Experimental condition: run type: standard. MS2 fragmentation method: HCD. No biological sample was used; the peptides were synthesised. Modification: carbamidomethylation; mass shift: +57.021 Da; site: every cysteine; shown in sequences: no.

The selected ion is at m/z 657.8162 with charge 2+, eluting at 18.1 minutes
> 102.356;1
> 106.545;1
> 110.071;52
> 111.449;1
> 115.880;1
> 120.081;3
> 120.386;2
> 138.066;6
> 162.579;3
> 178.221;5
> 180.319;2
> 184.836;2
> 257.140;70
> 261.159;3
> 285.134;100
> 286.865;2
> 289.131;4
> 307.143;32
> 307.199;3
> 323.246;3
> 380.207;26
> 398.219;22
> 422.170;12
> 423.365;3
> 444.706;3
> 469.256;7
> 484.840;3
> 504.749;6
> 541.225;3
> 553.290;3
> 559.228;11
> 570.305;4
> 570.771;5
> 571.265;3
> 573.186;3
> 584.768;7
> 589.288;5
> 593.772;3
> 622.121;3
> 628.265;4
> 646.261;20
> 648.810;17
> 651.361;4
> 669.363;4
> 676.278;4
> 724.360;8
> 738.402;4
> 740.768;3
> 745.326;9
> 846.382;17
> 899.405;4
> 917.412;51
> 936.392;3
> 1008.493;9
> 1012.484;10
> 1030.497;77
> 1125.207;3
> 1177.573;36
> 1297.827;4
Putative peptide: HFIATVSHDCK, 99%
Modified residues: only the fixed ones; Elemental formula: C57H87N17O17S; Share of listed intensity explained: 87%
Annotation:
mz,ion
307.143,y2
422.170,y3
559.228,y4
646.261,y5
745.326,y6
846.382,y7
917.412,y8
1030.497,y9
1177.573,y10
589.288,y10 2+
285.134,b2
398.219,b3
469.256,b4
570.305,b5
1008.493,b9
504.749,b9 2+
584.768,b10 2+
289.131,y2-H2O
541.225,y4-H2O
899.405,y8-H2O
1012.484,y9-H2O
380.207,b3-H2O
651.361,b6-H2O
738.402,b7-H2O
257.140,a2
648.810,precursor-H2O 2+
261.159,internal FI
110.071,imm H
120.081,imm F